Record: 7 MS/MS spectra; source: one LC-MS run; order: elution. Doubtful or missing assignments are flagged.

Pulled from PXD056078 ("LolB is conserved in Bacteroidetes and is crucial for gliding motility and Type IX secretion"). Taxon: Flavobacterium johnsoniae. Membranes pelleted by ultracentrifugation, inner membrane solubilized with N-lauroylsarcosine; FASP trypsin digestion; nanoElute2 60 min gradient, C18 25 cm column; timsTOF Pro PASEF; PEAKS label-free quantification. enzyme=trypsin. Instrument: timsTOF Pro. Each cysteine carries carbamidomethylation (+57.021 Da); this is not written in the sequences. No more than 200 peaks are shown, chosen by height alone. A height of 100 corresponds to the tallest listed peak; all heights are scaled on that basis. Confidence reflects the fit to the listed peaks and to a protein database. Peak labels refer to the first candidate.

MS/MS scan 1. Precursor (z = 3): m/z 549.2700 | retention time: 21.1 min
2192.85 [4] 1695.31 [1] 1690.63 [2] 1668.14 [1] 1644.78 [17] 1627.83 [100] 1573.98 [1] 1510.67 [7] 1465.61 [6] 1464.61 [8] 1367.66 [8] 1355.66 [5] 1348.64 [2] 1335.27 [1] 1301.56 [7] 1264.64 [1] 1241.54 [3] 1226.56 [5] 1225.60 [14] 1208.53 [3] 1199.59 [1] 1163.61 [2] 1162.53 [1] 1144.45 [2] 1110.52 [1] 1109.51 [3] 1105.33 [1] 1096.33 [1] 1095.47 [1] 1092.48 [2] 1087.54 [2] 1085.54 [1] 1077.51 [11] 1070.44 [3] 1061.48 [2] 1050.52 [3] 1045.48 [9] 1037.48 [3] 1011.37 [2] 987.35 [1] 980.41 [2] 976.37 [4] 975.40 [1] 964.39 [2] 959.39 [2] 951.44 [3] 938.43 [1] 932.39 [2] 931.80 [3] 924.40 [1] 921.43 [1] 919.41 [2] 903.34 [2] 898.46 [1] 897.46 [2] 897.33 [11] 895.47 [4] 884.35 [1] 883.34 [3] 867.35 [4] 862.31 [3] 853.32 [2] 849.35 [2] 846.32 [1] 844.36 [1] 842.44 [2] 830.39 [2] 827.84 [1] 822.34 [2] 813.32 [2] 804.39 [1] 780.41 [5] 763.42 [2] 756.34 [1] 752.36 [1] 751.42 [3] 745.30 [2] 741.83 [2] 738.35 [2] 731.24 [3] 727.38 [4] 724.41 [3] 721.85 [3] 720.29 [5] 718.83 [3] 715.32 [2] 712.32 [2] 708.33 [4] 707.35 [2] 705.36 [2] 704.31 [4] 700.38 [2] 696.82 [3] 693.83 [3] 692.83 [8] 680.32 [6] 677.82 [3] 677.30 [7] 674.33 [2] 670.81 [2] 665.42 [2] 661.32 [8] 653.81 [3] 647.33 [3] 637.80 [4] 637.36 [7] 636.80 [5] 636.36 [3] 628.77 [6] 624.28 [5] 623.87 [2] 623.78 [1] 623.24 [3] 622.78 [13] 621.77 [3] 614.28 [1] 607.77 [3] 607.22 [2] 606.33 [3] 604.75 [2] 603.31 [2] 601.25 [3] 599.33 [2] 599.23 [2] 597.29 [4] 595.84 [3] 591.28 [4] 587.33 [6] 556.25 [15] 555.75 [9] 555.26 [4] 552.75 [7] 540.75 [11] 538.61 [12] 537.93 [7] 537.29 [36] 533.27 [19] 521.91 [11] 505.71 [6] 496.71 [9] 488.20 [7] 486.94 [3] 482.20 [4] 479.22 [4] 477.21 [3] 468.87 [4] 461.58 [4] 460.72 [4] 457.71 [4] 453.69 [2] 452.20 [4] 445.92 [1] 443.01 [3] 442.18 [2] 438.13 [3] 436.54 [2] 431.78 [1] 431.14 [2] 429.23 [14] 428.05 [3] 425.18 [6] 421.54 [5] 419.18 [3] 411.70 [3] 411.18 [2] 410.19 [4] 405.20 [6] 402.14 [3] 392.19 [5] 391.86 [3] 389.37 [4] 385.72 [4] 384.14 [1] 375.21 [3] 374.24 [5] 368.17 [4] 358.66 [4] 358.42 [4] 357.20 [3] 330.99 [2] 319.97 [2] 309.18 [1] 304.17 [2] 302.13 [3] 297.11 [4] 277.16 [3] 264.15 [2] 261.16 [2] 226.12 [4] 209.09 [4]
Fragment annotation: y2+ = 261.16, y3+ = 374.24, y5+ = 636.36, y7+ = 780.41, y8+ = 919.41, y10++ = 552.75, y12++ = 677.82, b3+ = 429.23, b5+ = 599.33, b6+ = 727.38, b9++ = 505.71, b10+ = 1109.51, b10++ = 555.26, b7-NH3+ = 849.35, b7-NH3++ = 425.18, b8-NH3++ = 453.69, b9-H2O++ = 496.71, b10-NH3+ = 1092.48, b13-NH3++ = 741.83, b10+ isotope = 1110.52
Potential peptides:
1. KYHLGQDGSVYLNK with an aluminium ion in place of three protons (+23.958 Da); the site is not settled (0.40)
Precursor neutral mass: 1644.788 Da

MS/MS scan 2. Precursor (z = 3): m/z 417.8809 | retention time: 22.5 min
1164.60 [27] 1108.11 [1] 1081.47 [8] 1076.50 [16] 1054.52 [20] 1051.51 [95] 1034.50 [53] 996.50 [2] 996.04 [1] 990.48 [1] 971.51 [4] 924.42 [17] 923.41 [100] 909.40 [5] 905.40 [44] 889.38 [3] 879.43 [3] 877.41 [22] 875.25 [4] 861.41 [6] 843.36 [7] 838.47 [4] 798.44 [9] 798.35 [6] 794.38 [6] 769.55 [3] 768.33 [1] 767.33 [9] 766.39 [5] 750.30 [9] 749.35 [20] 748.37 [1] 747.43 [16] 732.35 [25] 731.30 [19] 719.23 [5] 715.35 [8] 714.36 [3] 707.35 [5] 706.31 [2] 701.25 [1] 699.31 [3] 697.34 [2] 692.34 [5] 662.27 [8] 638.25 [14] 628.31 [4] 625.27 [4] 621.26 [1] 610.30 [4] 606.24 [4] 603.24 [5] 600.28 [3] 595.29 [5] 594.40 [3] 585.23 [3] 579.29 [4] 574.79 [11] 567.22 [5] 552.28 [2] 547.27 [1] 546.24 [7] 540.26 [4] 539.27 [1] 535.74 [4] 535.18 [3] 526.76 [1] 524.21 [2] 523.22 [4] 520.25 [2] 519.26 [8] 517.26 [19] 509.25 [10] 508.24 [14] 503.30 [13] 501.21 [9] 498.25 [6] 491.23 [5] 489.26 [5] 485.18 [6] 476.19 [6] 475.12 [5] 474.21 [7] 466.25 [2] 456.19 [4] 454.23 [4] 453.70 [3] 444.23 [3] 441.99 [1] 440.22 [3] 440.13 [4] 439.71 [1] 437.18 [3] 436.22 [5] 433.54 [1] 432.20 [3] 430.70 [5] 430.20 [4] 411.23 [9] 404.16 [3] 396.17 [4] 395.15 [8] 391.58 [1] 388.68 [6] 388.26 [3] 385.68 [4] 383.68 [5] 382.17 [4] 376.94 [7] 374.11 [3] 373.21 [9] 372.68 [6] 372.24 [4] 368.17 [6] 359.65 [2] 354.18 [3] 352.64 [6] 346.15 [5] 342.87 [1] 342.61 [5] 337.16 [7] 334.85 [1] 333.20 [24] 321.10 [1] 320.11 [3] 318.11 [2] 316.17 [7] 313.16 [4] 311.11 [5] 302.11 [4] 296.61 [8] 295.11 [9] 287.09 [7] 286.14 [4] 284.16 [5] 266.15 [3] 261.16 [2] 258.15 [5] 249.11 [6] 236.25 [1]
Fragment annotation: y3+ = 373.21, y9+ = 1051.51, y10+ = 1164.60, b3+ = 258.15, b5+ = 524.21, b6+ = 638.25, b8+ = 879.43, b8++ = 440.22, y7-H2O+ = 877.41, y9-H2O++ = 517.26, int(E[+37.9469]NLK) = 523.22
Potential peptides:
1. SIGVENLKPEK + a calcium ion in place of two protons (+37.947 Da) (site open) (0.80)
Precursor neutral mass: 1250.621 Da

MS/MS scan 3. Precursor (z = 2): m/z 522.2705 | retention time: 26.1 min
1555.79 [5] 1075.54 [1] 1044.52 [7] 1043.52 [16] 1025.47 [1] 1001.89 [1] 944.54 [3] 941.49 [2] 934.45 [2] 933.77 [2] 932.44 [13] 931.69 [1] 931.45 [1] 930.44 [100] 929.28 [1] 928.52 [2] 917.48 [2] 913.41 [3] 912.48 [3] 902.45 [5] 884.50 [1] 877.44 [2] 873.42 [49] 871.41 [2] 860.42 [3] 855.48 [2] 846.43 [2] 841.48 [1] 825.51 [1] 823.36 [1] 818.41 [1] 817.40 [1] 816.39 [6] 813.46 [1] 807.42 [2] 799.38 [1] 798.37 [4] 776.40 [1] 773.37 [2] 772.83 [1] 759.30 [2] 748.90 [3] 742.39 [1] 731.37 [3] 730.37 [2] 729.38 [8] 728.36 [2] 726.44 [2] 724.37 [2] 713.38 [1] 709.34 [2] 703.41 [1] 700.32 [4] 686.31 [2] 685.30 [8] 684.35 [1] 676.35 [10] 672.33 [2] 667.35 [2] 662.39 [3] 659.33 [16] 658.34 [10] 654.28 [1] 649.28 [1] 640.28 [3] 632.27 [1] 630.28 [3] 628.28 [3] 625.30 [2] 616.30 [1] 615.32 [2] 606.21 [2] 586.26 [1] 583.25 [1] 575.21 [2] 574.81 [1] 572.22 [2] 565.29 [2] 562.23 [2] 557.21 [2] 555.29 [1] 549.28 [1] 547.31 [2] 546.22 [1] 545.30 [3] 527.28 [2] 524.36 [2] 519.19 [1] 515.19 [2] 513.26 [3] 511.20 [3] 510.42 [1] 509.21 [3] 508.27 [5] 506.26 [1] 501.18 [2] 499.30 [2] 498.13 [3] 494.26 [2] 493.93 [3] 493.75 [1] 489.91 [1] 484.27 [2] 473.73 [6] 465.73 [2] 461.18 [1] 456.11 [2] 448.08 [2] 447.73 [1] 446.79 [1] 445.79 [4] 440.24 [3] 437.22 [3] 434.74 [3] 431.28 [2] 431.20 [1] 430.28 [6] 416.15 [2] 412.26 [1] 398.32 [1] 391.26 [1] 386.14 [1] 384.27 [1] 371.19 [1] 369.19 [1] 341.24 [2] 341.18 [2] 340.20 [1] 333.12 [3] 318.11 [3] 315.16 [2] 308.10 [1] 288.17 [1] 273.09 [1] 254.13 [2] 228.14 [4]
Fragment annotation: no ion series assigned
Potential peptides: unknown
Precursor neutral mass: 1042.526 Da

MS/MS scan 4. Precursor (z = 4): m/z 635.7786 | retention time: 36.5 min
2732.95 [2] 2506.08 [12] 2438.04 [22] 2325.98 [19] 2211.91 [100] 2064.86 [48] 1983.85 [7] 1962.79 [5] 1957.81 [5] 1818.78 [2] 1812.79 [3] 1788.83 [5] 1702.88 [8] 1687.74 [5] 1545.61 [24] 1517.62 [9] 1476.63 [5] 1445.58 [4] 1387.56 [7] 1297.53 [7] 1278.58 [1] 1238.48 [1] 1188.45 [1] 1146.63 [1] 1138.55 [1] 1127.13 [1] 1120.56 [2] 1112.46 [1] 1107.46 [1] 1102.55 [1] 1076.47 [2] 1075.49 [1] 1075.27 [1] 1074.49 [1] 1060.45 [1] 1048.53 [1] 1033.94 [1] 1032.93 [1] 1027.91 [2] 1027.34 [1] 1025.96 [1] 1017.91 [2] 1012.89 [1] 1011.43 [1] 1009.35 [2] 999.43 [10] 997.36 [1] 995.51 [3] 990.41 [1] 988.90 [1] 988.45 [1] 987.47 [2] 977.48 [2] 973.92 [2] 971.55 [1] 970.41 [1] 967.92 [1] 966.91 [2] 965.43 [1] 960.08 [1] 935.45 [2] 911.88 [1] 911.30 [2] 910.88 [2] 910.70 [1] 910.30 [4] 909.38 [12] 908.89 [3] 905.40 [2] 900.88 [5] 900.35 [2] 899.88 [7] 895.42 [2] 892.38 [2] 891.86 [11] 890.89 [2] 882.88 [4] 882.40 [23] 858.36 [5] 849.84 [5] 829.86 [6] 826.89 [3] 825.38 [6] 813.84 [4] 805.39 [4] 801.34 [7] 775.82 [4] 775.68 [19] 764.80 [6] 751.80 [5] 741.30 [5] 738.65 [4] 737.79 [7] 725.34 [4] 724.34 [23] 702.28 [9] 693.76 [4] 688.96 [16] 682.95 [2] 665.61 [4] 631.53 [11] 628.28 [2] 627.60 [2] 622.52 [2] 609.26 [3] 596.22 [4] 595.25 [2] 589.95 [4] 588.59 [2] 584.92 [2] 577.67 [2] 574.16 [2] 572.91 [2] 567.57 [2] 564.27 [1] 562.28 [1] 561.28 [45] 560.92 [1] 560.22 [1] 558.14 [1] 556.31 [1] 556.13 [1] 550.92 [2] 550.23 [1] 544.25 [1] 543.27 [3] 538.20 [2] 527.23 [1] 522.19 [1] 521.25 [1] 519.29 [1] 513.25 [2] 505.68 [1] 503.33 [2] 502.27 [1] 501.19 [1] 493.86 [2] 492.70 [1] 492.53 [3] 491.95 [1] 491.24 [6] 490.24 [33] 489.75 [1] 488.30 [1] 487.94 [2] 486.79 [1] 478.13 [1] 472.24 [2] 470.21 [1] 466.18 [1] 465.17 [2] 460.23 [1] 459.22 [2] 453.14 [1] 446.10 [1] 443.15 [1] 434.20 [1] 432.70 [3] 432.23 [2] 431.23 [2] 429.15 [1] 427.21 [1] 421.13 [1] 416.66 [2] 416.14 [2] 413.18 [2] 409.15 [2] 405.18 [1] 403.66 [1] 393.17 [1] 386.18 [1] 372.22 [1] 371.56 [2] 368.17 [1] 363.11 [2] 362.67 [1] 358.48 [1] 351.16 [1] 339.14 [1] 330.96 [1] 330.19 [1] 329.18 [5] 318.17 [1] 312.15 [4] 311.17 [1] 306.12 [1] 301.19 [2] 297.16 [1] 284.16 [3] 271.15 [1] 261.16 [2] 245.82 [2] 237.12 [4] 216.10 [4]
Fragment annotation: y4+ = 490.24, y5+ = 561.28, y6+ = 724.34, y6++ = 362.67, y7+ = 825.38, y8+ = 882.40, y20+ = 2064.86, y20++ = 1032.93, y21+ = 2211.91, b2+ = 216.10, b3+ = 329.18, b15+ = 1545.61, y3-NH3+ = 386.18, y5-H2O+ = 543.27, y5-NH3+ = 544.25, y8-H2O++ = 432.70, y9-H2O+ = 977.48, y10-H2O+ = 1048.53, y19-NH3++ = 988.90, b3-H2O+ = 311.17, b3-NH3+ = 312.15, b4-NH3+ = 459.22, b19-NH3+ = 1962.79, a3+ = 301.19, a15+ = 1517.62, precursor-NH3++++ = 631.53, int(IF) = 261.16, int(GTYA) = 393.17, b3+ isotope = 330.19, y4+ isotope = 491.24, y5+ isotope = 562.28, y6+ isotope = 725.34
Potential peptides:
1. TNIFADDNVSSSNAALGTYASNNR plus a calcium ion in place of two protons (+37.947 Da), site not determined (0.40)
Precursor neutral mass: 2539.085 Da

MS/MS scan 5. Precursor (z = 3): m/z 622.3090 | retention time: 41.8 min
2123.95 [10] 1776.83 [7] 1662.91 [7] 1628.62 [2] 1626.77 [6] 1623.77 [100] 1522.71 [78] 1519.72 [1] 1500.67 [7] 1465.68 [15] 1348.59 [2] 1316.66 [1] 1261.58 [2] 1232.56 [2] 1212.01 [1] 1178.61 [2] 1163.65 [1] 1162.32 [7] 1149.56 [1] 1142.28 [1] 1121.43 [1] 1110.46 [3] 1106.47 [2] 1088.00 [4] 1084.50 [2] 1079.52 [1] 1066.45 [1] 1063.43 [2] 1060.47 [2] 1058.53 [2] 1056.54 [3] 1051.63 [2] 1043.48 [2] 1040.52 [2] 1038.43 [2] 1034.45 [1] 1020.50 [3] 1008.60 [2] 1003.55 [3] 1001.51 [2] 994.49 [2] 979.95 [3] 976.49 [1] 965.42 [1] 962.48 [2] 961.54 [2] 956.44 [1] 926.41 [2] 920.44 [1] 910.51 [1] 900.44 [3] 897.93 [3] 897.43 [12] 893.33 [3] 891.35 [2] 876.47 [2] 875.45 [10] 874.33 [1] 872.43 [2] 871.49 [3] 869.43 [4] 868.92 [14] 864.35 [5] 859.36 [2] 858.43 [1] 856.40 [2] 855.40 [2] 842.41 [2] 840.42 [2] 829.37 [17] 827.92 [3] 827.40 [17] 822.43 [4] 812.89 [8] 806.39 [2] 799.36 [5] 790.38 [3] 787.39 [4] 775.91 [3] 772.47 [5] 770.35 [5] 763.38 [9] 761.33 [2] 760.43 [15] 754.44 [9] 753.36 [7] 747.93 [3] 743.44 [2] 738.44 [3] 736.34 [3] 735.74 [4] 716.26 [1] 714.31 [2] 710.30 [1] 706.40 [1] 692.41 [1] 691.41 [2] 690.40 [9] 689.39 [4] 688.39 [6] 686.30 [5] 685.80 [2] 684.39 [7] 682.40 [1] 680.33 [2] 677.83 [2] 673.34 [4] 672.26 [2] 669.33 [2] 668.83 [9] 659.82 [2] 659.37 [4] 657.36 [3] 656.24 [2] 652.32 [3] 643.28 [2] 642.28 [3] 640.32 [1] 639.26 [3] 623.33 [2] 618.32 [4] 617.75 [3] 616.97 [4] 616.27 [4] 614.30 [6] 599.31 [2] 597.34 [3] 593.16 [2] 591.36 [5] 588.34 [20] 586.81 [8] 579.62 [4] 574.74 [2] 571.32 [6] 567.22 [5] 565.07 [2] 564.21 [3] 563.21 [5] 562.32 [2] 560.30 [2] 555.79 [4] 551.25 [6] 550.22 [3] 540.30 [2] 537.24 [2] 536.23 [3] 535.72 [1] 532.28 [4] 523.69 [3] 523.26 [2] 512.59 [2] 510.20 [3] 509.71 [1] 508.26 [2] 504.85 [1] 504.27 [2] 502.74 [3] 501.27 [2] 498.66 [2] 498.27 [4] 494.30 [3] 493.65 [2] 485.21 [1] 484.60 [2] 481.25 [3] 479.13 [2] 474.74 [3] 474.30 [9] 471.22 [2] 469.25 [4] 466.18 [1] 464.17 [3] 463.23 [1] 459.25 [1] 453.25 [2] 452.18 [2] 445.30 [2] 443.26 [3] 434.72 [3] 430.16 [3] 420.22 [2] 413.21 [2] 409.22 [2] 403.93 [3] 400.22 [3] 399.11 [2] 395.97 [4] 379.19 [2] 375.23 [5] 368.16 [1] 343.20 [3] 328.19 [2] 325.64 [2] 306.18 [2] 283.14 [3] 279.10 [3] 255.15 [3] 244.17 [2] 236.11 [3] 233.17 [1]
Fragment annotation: y3+ = 375.23, y4+ = 474.30, y5+ = 588.34, y7+ = 760.43, y8+ = 875.45, y12+ = 1465.68, y13+ = 1522.71, y14+ = 1623.77, y15++ = 868.92, y15+++ = 579.62, y16++ = 897.43, b4+ = 343.20, b5+ = 400.22, b6+ = 551.25, b7+ = 714.31, b8+ = 827.40, y5-NH3+ = 571.32, y8-NH3+ = 858.43, y9-H2O+ = 1020.50, y13-NH3++ = 753.36, y16-NH3+ = 1776.83, int(YD) = 279.10, y15++ isotope = 869.43, y16++ isotope = 897.93
Potential peptides:
1. AGITGEYIYDATNVSLR with a sodium ion in place of a proton (+21.982 Da); the site is not settled (0.90)
Precursor neutral mass: 1863.905 Da

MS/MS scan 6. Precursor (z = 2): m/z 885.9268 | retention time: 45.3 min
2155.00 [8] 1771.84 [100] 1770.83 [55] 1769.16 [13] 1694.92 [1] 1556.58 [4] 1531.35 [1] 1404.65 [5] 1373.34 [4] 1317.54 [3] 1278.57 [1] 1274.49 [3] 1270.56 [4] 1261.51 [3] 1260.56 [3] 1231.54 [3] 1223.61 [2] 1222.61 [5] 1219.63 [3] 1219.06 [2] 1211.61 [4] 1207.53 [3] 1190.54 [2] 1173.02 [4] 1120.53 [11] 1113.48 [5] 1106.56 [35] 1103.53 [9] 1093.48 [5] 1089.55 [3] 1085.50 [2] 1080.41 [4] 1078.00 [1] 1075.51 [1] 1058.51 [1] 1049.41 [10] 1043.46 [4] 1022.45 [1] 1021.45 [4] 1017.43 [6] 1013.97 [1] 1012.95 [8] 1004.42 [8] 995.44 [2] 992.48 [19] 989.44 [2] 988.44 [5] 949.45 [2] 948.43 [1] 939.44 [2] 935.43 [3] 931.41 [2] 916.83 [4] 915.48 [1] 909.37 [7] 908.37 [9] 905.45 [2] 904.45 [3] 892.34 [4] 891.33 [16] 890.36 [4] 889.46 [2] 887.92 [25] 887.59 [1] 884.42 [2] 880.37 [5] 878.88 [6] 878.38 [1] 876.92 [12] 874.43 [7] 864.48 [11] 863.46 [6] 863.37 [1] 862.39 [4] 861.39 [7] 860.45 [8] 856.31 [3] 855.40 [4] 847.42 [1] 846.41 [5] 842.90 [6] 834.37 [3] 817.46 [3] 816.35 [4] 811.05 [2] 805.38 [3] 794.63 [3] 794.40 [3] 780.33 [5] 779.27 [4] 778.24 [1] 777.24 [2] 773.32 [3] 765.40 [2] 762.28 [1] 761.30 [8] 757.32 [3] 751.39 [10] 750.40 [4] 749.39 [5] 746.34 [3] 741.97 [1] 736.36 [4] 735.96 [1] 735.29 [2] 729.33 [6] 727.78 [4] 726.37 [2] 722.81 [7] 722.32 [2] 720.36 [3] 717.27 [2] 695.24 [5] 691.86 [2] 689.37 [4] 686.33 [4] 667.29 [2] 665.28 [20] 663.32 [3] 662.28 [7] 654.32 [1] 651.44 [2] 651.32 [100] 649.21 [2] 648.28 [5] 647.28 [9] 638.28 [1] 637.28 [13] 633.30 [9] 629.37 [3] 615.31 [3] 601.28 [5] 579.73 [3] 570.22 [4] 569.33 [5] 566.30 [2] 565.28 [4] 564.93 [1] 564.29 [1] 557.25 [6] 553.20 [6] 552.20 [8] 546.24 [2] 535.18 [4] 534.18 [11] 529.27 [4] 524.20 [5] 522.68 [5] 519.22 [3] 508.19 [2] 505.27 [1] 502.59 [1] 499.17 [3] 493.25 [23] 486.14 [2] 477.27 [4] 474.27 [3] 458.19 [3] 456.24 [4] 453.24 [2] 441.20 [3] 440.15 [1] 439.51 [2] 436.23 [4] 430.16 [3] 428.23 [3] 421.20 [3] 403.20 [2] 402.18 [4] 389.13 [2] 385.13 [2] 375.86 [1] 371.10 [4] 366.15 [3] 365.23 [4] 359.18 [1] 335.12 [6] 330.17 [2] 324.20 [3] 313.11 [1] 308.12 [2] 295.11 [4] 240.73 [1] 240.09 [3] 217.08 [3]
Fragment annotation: y3+ = 436.23, y4+ = 493.25, y5+ = 564.29, y6+ = 651.32, y8+ = 863.46, y10+ = 1106.56, y11+ = 1219.63, y12++ = 691.86, b2+ = 217.08, b4+ = 389.13, b5+ = 552.20, b6+ = 665.28, b8+ = 908.37, b9+ = 1021.45, b10+ = 1120.53, b11+ = 1207.53, b12+ = 1278.57, y6-H2O+ = 633.30, y10-NH3+ = 1089.55, b5-H2O+ = 534.18, b6-H2O+ = 647.28, b7-H2O+ = 762.28, b8-H2O+ = 890.36, b8-NH3+ = 891.33, b9-NH3+ = 1004.42, b11-NH3+ = 1190.54, b12-H2O+ = 1260.56, a6+ = 637.28, a8+ = 880.37, precursor-H2O++ = 876.92, precursor+ = 1770.83, b5-H2O+ isotope = 535.18, b5+ isotope = 553.20, a6+ isotope = 638.28, b6-H2O+ isotope = 648.28, b8+ isotope = 909.37, b9+ isotope = 1022.45, precursor+ isotope = 1771.84
Potential peptides:
1. SEGDYIN[+0.9840]QLVSAGNFR (0.60)
2. SEGDYINQ[+0.9840]LVSAGNFR (0.40)
Positional isomers that this scan does not fully resolve.
Precursor neutral mass: 1769.839 Da

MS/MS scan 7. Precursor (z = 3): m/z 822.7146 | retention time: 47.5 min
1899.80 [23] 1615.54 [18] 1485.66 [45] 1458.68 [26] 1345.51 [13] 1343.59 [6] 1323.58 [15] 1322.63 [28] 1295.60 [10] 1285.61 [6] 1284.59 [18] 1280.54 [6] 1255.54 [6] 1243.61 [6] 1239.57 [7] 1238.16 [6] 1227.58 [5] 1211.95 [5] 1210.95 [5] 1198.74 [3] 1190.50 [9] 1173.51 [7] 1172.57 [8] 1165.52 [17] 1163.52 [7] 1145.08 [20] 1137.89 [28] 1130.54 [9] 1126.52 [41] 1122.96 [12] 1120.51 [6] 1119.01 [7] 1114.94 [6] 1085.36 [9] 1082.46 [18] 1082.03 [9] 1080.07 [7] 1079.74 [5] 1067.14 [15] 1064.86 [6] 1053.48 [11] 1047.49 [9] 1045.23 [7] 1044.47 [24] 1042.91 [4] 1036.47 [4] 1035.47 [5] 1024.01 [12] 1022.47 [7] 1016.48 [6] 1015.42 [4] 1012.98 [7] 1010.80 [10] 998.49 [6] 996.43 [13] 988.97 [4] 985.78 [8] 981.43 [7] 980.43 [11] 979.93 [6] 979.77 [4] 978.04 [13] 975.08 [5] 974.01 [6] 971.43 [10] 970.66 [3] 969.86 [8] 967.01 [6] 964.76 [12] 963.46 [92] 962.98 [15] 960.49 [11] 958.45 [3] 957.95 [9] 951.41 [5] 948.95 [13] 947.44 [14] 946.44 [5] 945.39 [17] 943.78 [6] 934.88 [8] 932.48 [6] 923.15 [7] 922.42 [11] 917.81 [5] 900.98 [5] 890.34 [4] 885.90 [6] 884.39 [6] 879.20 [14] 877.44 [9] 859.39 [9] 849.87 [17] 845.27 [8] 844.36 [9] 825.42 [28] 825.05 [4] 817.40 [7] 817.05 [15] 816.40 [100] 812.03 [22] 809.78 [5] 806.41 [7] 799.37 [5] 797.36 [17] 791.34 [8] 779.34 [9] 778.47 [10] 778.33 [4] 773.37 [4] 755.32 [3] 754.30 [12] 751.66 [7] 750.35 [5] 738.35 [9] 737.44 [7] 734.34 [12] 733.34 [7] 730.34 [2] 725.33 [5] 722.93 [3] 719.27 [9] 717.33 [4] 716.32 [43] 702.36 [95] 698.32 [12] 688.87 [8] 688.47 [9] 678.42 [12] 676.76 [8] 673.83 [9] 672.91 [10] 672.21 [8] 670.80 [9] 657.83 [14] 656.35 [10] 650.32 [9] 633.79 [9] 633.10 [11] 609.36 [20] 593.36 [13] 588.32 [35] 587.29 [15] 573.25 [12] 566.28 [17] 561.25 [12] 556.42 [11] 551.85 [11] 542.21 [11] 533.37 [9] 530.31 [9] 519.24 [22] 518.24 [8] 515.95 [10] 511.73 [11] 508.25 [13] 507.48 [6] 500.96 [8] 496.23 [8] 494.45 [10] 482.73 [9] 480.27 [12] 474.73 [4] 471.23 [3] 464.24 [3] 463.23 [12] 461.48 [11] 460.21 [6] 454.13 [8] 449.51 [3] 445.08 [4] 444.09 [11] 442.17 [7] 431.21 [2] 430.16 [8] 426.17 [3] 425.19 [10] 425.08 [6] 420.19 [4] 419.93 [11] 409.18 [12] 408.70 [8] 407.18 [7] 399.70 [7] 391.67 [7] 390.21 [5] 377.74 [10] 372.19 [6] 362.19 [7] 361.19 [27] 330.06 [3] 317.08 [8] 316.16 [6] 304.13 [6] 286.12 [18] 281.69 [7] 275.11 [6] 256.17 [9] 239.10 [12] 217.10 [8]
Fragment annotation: y4+ = 530.31, y6+ = 702.36, y7+ = 816.40, y7++ = 408.70, y8+ = 963.46, y9+ = 1126.52, y10+ = 1227.58, y11+ = 1284.59, y13++ = 773.37, y18++ = 979.93, y19++ = 1053.48, b3+ = 361.19, b4+ = 508.25, b7+ = 750.35, b10+ = 1035.47, b12+ = 1239.57, y7-NH3+ = 799.37, y8-NH3+ = 946.44, y11-H2O++ = 633.79, y15-H2O++ = 849.87, y16-NH3++ = 885.90, y18-NH3++ = 971.43, y19-H2O++ = 1044.47, b7-NH3+ = 733.34, b11-NH3+ = 1165.52, b13-NH3+ = 1323.58, b14-H2O+ = 1485.66, precursor-NH3+++ = 817.05, int(NFF) = 409.18, int(NFGT) = 420.19, y7+ isotope = 817.40, y18++ isotope = 980.43, b10+ isotope = 1036.47
Potential peptides:
1. VNFFGNAGNNFGTYFNN[+0.9840]GNIQR (0.50)
2. VNFFGNAGNNFGTYFNNGN[+0.9840]IQR (0.20)
3. VNFFGNAGNNFGTYFNNGNIQ[+0.9840]R (0.10)
Positional isomers that this scan does not fully resolve.
Precursor neutral mass: 2465.122 Da